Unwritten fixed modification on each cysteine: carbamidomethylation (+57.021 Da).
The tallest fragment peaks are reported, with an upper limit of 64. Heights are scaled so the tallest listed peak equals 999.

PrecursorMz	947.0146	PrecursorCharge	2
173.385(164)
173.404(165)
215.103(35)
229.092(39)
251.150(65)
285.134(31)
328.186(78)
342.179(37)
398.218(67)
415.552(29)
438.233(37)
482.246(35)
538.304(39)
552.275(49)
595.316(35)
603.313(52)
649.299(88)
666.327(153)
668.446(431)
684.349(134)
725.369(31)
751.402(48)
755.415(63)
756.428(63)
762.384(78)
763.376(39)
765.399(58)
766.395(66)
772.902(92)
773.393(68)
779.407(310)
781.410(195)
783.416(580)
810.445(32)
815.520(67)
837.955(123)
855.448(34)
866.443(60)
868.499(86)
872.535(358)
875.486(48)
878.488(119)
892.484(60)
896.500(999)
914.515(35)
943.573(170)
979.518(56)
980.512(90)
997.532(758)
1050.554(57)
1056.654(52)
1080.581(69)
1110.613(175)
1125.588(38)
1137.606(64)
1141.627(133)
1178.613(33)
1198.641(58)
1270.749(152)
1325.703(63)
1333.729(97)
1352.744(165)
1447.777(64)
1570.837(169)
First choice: IHFNTAVLPSGPVNNISL
Certainty: 99%
Modified residues: none
Chemical formula: C86H137N23O25
Mass error: -0.5 ppm
Share of listed intensity explained: 56%
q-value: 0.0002
Source protein: Multiple sugar-binding protein (msmE, A0A0D8FU92)
Location: 253-270
Taxon: Ferrimicrobium acidiphilum
Precursor neutral mass: 1892.015 Da
Residues the ladder does not order: I1-H2, N4-A6, P9-S10, P12-V13, S17-L18
Peak assignments: 896.50 (b8); 997.53 (y10); 783.42 (b7); 781.41 (b15^2); 1110.61 (y11); 666.33 (b6-H2O); 684.35 (b6); 837.96 (b16^2); 878.49 (b8-H2O); 1333.73 (b13); 772.90 (b15-NH3^2); 980.51 (y10-NH3); 868.50 (a8); 1080.58 (b10); 398.22 (b3); 766.40 (b7-NH3); 251.15 (b2); 1137.61 (b11); 1447.78 (b14); 755.42 (a7); 756.43 (y7); 765.40 (b7-H2O); 979.52 (y10-H2O); 552.28 (int PSGPVN); 229.09 (int NN); 342.18 (int NNI); 438.23 (int PSGPV); 285.13 (int HF)

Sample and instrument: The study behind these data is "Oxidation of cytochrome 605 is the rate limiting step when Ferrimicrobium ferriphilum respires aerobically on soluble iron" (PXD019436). Organism of origin: Ferrimicrobium acidiphilum DSM 19497. Sample details: run type: fraction series; strain: DSM 19497; material: cells; fraction: basic reverse phase fraction 02. Enzyme used for proteolysis: trypsin. Instrument: Orbitrap Fusion (fragmentation by HCD).